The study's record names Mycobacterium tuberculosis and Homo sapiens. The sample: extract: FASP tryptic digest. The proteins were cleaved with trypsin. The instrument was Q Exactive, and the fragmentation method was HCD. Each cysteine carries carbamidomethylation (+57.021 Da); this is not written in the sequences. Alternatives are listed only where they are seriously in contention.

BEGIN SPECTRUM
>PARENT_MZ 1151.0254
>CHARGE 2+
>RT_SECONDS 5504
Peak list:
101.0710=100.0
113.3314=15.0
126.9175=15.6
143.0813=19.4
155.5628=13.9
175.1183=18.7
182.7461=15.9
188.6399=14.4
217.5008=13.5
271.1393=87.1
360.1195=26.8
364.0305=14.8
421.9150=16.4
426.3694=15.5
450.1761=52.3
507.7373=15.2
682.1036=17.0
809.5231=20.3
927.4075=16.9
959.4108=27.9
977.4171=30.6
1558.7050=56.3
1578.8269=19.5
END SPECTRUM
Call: AAQLPDM(+15.99)PLEELGQQVDCDR
Match probability: 90%
Modifications: oxidation on M7
Elemental formula: C94H153N27O36S2
Mass error: -2.2 ppm
Share of listed intensity explained: 65%
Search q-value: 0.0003
Protein match: Mucin-5B (MUC5B, Q9HC84)
Residues: 1382-1401
Order taken from the database: P5-M7, P8-L12, G13-D17, C18-D19
Marked peaks: 101.07 Q immonium, 143.08 b2, 175.12 y1, 271.14 b3, 360.12 internal PDM(+15.99), 450.18 y3, 959.41 y16(2+), 977.42 y8, 1558.71 y13